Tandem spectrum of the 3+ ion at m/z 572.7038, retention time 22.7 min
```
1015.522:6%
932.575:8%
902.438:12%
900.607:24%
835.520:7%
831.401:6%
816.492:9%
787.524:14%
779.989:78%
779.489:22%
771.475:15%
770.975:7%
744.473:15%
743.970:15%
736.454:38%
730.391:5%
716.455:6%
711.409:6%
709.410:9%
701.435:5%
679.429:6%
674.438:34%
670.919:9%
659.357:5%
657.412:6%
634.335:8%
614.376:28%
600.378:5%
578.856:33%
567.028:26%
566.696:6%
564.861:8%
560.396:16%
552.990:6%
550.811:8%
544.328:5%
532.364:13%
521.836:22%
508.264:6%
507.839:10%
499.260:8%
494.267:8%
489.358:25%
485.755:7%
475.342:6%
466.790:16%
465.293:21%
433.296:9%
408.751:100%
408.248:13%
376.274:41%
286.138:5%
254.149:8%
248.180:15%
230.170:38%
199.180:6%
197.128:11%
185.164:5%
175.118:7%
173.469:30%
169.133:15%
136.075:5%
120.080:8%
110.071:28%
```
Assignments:
376.274  y1 +K(+229.16)
489.358  y2 +L
560.396  y3 +A
674.438  y4 +N
787.524  y5 +L
900.607  y6 +I
816.492  b3 +(+229.16)-K(+229.16)GD(+57.02)
408.751  b3^2
465.293  b4^2 +I
521.836  b5^2 +L
578.856  b6^2 +N
614.376  b7^2 +A
670.919  b8^2 +L
657.412  y4-17
566.696  prec-18^3
567.028  prec-17^3
286.138  int(D(+57.02)I)
230.170  tag ion
Candidates:
1. (+229.16)-K(+229.16)GD(+57.02)ILNALK(+229.16), likely
Measured neutral mass: 1715.090 Da

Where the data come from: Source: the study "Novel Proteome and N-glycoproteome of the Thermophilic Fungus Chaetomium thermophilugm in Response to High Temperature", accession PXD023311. organism=Thermochaetoides thermophila. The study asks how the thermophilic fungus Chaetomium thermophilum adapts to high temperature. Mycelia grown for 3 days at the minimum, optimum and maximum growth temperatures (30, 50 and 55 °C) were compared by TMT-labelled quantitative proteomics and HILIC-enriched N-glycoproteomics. The sample: strain: CGMCC 3.17990; material: mycelium; medium: CCM medium; time: 3 days growth; temperature: 30, 50 and 55 °C mixed in one TMT set; fraction: 4. Proteolysis was carried out with trypsin. Recorded with HCD fragmentation (instrument: Q Exactive Plus).